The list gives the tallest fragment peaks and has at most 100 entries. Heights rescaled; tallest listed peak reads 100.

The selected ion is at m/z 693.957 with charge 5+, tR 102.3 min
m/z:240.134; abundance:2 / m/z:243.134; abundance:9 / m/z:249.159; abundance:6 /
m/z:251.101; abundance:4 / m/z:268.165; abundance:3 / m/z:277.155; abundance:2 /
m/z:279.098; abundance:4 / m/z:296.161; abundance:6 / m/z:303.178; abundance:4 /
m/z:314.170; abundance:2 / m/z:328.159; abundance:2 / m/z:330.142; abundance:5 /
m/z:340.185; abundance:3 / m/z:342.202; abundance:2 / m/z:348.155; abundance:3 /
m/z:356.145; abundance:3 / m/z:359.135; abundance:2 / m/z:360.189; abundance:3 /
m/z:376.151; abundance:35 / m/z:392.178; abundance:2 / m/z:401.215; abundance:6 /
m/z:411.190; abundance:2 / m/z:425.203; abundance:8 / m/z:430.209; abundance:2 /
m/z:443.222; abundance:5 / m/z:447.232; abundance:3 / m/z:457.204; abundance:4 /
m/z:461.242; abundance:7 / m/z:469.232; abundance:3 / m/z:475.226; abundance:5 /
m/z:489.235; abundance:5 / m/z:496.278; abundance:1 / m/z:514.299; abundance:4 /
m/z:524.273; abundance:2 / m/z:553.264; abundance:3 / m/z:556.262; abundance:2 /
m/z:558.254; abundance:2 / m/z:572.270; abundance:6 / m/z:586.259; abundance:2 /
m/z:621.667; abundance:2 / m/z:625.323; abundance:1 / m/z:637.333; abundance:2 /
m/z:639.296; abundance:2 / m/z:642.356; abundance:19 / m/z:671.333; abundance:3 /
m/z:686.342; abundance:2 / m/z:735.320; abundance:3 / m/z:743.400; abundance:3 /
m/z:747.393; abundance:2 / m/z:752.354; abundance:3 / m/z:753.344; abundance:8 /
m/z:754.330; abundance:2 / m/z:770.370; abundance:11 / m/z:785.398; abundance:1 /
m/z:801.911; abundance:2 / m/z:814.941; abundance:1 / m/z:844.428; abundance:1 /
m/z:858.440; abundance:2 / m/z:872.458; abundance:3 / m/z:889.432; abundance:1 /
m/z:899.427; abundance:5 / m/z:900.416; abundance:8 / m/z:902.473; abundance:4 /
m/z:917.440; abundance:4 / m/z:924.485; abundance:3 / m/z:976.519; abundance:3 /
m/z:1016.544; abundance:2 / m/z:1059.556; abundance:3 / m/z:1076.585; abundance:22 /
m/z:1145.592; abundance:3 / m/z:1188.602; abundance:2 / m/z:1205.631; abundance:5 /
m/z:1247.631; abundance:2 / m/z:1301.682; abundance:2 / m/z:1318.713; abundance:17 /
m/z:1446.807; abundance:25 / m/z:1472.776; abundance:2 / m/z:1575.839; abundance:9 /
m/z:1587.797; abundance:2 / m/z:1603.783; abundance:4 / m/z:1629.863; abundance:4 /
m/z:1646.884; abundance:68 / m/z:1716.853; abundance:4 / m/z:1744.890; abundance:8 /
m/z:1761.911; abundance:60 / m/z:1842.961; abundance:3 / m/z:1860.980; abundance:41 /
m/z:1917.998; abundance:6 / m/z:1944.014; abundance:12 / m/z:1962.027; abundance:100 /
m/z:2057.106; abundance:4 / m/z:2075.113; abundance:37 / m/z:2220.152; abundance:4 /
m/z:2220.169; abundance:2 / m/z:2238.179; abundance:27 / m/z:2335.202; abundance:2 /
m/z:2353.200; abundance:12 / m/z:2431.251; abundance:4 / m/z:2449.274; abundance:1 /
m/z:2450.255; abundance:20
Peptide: EALEVNNFVPDYLTVDAEKLEGTFTRLPER
Assignment confidence: 99%
Modifications: none; Monoisotopic mass: 3464.7464 Da; Taxon: Priestia megaterium
Identified fragments:
401.215 y3+
514.299 y4+
1076.585 y9+
1205.631 y10+
1318.713 y11+
1446.807 y12+
1575.839 y13+
1646.884 y14+
1761.911 y15+
1860.980 y16+
1962.027 y17+
2075.113 y18+
2238.179 y19+
2353.200 y20+
2450.255 y21+
314.170 b3+
770.370 b7+
917.440 b8+
1059.556 y9-NH3+
1188.602 y10-NH3+
1301.682 y11-NH3+
1629.863 y14-NH3+
814.941 y14-H2O++
1744.890 y15-NH3+
872.458 y15-H2O++
1842.961 y16-H2O+
1944.014 y17-H2O+
2057.106 y18-H2O+
2220.169 y19-H2O+
2335.202 y20-H2O+
296.161 b3-H2O+
425.203 b4-H2O+
524.273 b5-H2O+
639.296 b6-NH3+
752.354 b7-H2O+
753.344 b7-NH3+
899.427 b8-H2O+
900.416 b8-NH3+
243.134 int LE
249.159 int YL-CO
251.101 int DY-CO
277.155 int YL
279.098 int DY
328.159 int VNN
340.185 int LPE
342.202 int LEV
376.151 int PDY
457.204 int EVNN
489.235 int PDYL

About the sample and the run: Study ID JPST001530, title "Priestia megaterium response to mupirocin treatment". The sample was taken from Priestia megaterium NBRC 15308 = ATCC 14581. The study examines the expression of two isoleucyl-tRNA synthetase genes (ileS1, constitutive; ileS2, stress-induced and conferring mupirocin resistance) in Priestia megaterium. Cells were grown under control conditions and with mupirocin, and their proteomes were analysed. Conditions of this sample: strain: NBRC 15308 (ATCC 14581). Enzyme: trypsin. The instrument in this experiment was Q Exactive.